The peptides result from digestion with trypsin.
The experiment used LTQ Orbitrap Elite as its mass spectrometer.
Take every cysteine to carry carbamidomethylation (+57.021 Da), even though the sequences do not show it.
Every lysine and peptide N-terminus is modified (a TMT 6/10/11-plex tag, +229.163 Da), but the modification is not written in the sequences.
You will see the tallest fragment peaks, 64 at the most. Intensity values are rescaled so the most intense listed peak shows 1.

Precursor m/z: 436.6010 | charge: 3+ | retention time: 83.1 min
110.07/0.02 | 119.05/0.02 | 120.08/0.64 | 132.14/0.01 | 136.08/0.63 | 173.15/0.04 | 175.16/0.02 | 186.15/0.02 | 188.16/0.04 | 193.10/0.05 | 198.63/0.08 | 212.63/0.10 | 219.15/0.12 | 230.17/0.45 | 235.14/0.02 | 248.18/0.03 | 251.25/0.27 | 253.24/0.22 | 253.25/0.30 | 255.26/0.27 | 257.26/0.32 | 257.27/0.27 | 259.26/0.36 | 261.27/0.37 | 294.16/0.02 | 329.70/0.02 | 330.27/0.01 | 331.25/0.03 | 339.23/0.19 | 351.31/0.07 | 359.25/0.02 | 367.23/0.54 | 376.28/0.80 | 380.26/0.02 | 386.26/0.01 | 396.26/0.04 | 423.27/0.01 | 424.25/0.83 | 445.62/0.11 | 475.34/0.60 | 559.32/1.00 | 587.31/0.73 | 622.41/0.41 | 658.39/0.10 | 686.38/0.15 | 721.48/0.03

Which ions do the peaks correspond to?
559.32 a3
424.25 b2
376.28 y1
587.31 b3
120.08 F immonium
136.08 Y immonium
475.34 y2
367.23 b1
230.17 intact tag
622.41 y3
339.23 a1
686.38 b4
212.63 b2²⁺
658.39 a4
396.26 a2
721.48 y4
294.16 b3²⁺
359.25 y1-NH3
110.07 H immonium

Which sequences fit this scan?
HGYVFVK (confidence 90%)

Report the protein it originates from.
Uncharacterized protein (MGAL_10B001073, A0A8B6H6F6), residues 906 to 912 (shared; other genes: 1).

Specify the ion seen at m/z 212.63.
The peak at m/z 212.63 is assigned to b2²⁺, which represents the first 2 residues (HG), charge 2+.